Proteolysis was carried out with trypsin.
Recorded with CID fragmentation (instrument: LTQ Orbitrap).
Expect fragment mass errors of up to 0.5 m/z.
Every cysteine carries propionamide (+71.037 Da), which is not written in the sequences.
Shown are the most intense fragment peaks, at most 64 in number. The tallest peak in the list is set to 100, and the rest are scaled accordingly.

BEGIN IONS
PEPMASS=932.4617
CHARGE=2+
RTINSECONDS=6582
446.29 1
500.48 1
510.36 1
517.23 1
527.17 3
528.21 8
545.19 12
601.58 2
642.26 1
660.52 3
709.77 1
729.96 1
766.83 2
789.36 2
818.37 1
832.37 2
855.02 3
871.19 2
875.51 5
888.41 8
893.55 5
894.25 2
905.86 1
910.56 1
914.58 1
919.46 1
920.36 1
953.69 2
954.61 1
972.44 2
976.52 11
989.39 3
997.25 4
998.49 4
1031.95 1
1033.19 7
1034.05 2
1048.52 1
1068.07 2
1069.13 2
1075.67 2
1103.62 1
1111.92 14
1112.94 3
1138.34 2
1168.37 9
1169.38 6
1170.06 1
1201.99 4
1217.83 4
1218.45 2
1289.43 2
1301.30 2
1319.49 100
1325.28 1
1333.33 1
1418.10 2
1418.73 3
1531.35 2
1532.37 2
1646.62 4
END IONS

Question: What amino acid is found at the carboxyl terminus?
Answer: K, lysine.

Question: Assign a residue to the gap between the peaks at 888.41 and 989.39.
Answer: The residue matching the gap of 100.98 is threonine (T), residue mass 101.05.

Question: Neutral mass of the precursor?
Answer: 1862.909 Da, i.e. (m/z − 1.00728) × 2.

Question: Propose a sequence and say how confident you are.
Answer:
* SLMNVPFVTGNEELDAK | almost certain

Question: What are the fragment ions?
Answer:
* 875.51 = y8+
* 976.52 = y9+
* 1075.67 = y10+
* 1319.49 = y12+
* 660.52 = y12++
* 832.37 = y15++
* 545.19 = b5+
* 888.41 = b8+
* 989.39 = b9+
* 527.17 = b5-H2O+
* 528.21 = b5-NH3+
* 972.44 = b9-NH3+

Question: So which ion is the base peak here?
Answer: m/z 1319.49 is identified as y12+, representing the last 12 residues (PFVTGNEELDAK), charge 1+.

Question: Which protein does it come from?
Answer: Phosphoserine aminotransferase (serC, A0A4P9CB50), residues 296 to 312.

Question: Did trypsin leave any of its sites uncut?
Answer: It has none.